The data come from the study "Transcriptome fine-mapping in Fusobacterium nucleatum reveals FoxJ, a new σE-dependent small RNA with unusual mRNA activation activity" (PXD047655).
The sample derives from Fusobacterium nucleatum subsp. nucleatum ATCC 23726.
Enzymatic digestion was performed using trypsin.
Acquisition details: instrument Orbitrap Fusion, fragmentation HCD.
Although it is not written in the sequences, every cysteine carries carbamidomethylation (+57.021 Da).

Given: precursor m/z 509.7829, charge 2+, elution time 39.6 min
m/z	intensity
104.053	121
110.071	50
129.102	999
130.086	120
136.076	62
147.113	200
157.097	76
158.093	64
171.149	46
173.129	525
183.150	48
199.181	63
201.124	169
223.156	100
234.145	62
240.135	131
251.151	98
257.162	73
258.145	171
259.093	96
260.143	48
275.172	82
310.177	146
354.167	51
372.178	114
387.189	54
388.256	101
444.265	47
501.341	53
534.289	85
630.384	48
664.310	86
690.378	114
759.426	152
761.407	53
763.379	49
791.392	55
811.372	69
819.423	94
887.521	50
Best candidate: MKEEILQK
Assignment confidence: 99%
Alternative assignments: none in contention
Calculated mass: 1017.5529 Da
Share of listed intensity explained: 50%
Backbone bonds with an ion: 7 of 7
Protein's organism: Fusobacterium nucleatum
Observed mass: 1017.551 Da
Order not fixed by the main ion series: none
Annotation: 147.113 (y1 +K), 275.172 (y2 +Q), 388.256 (y3 +L), 501.341 (y4 +I), 630.384 (y5 +E), 759.426 (y6 +E), 887.521 (y7 +K), 444.265 (y7^2), 260.143 (b2 +MK), 129.102 (y1-H2O), 130.086 (y1-NH3), 257.162 (y2-H2O), 258.145 (y2-NH3), 354.167 (EEI-H2O internal), 372.178 (EEI internal), 104.053 (imm. M)
Probable co-eluting peptide: SLEGVANTTK/2 at m/z 510.27, with 201.124 (b2), 387.189 (b4), 534.289 (y5), 690.378 (y7), 819.423 (y8)